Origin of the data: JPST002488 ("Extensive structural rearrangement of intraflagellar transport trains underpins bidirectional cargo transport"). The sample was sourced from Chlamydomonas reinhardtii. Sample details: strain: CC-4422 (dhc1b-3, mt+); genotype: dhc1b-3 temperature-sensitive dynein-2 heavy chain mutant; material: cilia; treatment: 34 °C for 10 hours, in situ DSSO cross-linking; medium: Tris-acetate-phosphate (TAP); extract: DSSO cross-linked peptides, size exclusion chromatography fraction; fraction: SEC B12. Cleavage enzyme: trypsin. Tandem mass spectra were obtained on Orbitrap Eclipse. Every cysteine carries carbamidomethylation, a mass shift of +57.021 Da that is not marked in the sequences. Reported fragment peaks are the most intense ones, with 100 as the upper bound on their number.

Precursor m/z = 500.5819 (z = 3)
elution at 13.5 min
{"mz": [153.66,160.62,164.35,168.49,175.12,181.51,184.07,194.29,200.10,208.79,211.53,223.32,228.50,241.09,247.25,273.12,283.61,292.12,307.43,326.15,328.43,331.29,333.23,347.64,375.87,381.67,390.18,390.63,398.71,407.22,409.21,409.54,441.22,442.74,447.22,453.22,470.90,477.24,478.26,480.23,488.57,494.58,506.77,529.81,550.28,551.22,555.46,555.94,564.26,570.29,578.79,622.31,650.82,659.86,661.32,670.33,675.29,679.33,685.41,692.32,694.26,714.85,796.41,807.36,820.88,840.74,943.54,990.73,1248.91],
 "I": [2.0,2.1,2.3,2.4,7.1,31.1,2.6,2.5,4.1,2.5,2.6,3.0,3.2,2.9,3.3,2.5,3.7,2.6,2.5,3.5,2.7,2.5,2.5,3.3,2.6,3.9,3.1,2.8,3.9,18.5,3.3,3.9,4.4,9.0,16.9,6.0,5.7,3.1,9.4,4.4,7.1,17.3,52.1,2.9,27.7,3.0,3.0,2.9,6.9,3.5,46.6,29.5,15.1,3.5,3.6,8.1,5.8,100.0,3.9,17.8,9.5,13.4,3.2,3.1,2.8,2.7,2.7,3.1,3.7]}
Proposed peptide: AAGGSGSGAAPGGGRVDR - 0.99
Chemical formula: C58H98N24O23
Calculated monoisotopic mass: 1498.7237 Da
Precursor mass error: +0.1 ppm
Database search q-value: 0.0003
Neutral mass: 1498.724 Da
Fragment ions: 679.33 is y16(2+), 506.77 is y11(2+), 578.79 is y13(2+), 622.31 is y14(2+), 550.28 is y12(2+), 407.22 is y8(2+), 494.58 is precursor-H2O(3+), 650.82 is y15(2+), 714.85 is y17(2+), 478.26 is y10(2+), 442.74 is y9(2+), 670.33 is y16-H2O(2+), 175.12 is y1, 453.22 is y16(3+), 200.10 is b3, 398.71 is y8-NH3(2+), 326.15 is b5-H2O, 796.41 is y8-NH3, 273.12 is y2-NH3